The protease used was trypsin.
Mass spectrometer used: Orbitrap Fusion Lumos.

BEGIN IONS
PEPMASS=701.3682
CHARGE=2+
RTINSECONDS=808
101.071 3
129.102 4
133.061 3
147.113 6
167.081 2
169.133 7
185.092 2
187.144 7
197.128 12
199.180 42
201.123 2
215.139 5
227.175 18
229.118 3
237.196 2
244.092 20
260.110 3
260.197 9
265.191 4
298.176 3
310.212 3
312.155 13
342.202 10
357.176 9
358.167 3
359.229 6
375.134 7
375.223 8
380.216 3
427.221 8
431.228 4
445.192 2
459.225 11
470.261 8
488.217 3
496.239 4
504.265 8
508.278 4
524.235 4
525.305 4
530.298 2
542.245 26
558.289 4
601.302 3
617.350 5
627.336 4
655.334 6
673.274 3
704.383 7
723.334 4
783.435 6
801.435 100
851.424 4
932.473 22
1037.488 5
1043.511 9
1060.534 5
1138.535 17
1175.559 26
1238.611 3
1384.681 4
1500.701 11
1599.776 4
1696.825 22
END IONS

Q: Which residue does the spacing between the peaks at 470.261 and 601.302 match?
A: The distance between the peaks is 131.041, which fits the residue mass of methionine (M), 131.040.

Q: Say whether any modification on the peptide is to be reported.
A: No, none to report.

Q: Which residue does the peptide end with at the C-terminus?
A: K = lysine.

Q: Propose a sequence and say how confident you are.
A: LLDQMPSLEDLK
P(correct): 99%

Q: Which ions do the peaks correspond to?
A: y1 = 147.113 | y2 = 260.197 | y3 = 375.223 | y4 = 504.265 | y5 = 617.350 | y6 = 704.383 | y7 = 801.435 | y8 = 932.473 | y9 = 1060.534 | y10 = 1175.559 | b2 = 227.175 | b3 = 342.202 | b4 = 470.261 | b5 = 601.302 | y1-H2O = 129.102 | y9-NH3 = 1043.511 | a2 = 199.180 | int. PS-H2O = 167.081 | int. PS = 185.092 | int. SL = 201.123 | int. LD = 229.118 | int. DQ = 244.092 | int. PSL = 298.176 | int. LDQ = 357.176 | int. DQM = 375.134 | int. PSLE = 427.221 | int. SLED = 445.192 | int. LDQM = 488.217 | int. PSLED = 542.245 | int. PSLEDL = 655.334 | imm. Q = 101.071

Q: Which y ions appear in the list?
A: y1, y2, y3, y4, y5, y6, y7, y8, y9 and y10.